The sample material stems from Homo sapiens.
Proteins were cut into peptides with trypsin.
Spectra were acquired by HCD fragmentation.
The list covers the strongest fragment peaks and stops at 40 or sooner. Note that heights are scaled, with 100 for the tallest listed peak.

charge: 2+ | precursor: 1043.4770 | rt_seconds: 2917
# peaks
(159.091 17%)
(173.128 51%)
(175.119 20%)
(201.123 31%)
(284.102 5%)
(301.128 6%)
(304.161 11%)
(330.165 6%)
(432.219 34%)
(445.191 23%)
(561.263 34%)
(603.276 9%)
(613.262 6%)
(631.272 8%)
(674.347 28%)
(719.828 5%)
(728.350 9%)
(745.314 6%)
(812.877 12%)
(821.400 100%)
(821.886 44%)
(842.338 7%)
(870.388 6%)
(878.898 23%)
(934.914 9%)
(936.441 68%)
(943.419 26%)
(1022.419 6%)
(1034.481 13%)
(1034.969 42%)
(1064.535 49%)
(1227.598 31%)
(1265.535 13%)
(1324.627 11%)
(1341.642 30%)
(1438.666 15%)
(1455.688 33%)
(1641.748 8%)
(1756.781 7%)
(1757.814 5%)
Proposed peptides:
- SIEDWNNYKDFLEQER (prob. 0.99)
Modifications: none | Chemical formula: C92H132N24O32 | Calculated mass: 2084.9439 Da | Mass error: -2.2 ppm | Share of listed intensity explained: 81% | Backbone bonds with an ion: 14 of 15
Identified fragments: 159.091 = immonium W, 173.128 = a2, 175.119 = y1, 201.123 = b2, 301.128 = int(WN), 304.161 = y2, 330.165 = b3, 432.219 = y3, 445.191 = b4, 561.263 = y4, 603.276 = a5, 613.262 = b5-H2O, 631.272 = b5, 674.347 = y5, 719.828 = y11-NH3++, 728.350 = y11++, 745.314 = b6, 812.877 = y12-NH3++, 842.338 = b7-NH3, 870.388 = y13-NH3++, 878.898 = y13++, 934.914 = y14-NH3++, 936.441 = y7, 943.419 = y14++, 1022.419 = b8, 1034.481 = p-H2O++, 1034.969 = p-NH3++, 1064.535 = y8, 1227.598 = y9, 1265.535 = b10, 1341.642 = y10, 1438.666 = y11-NH3, 1455.688 = y11, 1641.748 = y12, 1756.781 = y13